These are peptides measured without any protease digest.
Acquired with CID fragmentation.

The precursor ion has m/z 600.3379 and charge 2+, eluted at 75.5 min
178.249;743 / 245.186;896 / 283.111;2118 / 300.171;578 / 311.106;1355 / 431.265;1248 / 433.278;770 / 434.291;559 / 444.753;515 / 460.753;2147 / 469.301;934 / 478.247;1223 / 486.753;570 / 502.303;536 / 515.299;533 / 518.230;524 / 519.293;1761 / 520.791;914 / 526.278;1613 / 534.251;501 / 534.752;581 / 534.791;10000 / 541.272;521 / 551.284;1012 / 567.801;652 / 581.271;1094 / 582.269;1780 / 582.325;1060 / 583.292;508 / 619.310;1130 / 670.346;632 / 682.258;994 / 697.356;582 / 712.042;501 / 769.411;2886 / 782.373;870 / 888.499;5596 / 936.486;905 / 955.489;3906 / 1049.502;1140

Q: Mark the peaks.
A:
y2 245.19
y3 431.27
b5 670.35
b6 769.41
b7 955.49
b7^2 478.25
b8^2 534.79
b8-NH3^2 526.28

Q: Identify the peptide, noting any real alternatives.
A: ARWQQVWLL
Posterior probability: 99%
Could also be: none close

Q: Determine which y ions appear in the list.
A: y2 and y3.

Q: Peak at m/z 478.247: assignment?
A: m/z 478.247 is b7^2: the first 7 residues (ARWQQVW), charge 2+.

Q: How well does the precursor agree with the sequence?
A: The error is +0.1 ppm, given a calculated m/z of 600.3378.